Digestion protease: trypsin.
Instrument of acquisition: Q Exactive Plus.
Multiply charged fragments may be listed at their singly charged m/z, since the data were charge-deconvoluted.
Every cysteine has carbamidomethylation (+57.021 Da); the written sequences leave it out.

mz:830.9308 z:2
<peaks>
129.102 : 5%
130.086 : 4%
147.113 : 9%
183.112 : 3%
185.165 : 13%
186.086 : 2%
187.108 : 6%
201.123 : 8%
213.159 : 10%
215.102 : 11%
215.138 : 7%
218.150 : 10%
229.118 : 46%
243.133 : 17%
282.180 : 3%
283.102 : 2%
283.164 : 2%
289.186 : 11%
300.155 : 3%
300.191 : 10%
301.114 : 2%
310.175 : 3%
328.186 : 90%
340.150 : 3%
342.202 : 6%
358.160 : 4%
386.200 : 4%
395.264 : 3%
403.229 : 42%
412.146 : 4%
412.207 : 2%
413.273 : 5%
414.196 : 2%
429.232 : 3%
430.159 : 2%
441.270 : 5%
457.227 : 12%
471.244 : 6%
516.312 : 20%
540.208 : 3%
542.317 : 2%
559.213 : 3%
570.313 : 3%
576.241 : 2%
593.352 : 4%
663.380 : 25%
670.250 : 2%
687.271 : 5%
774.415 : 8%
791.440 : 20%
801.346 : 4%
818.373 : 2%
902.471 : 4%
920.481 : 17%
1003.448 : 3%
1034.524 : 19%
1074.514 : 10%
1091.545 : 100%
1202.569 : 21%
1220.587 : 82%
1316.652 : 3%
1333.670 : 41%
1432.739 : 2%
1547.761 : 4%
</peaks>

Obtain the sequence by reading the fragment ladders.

Precursor neutral mass is 1659.847 Da (m/z 830.9308, charge state 2+).

y series, reading in from the C-terminus, initial value water plus a proton (19.018):
y1 147.113: +128.095 = K
y2 218.150: +71.037 = A
y3 289.186: +71.036 = A
y4 403.229: +114.043 = N
y5 516.312: +113.083 = L/I
y6 663.380: +147.068 = F
y7 791.440: +128.060 = Q
y8 920.481: +129.041 = E
y9 1034.524: +114.043 = N
y10 1091.545: +57.021 = G
y11 1220.587: +129.042 = E
y12 1333.670: +113.083 = L/I
y13 1432.739: +99.069 = V
y14 1547.761: +115.022 = D
Final y -> MH+: 113.09 = L/I

Series: b; read from: N-terminus; start: a proton (1.007):
b2 229.118: +228.111 = perhaps D + L/I, or E + V, or M + P (order unknown)
b3 328.186: +99.068 = V
b4 441.270: +113.084 = L/I
b5 570.313: +129.043 = E

It matches IDVLEGNEQFINAAK, which is 1659.847 Da by calculation. The ladders do not distinguish L from I.

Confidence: very high
Annotation:
y1: 147.113
y2: 218.150
y3: 289.186
y4: 403.229
y5: 516.312
y6: 663.380
y7: 791.440
y8: 920.481
y9: 1034.524
y10: 1091.545
y11: 1220.587
y12: 1333.670
y13: 1432.739
y14: 1547.761
b2: 229.118
b3: 328.186
b4: 441.270
b5: 570.313
y1-18: 129.102
y1-17: 130.086
y4-17: 386.200
y7-17: 774.415
y8-18: 902.471
y10-17: 1074.514
y11-18: 1202.569
y12-17: 1316.652
b3-18: 310.175
a2: 201.123
a3: 300.191
a4: 413.273
a5: 542.317
int VL-28: 185.165
int NA: 186.086
int DV-28: 187.108
int VL: 213.159
int DV: 215.102
int LE-28: 215.138
int LE: 243.133
int EGN-18: 283.102
int LEG: 300.155
int EGN: 301.114
int VLE: 342.202
int LEGN: 414.196
int EGNE: 430.159
int DVLE: 457.227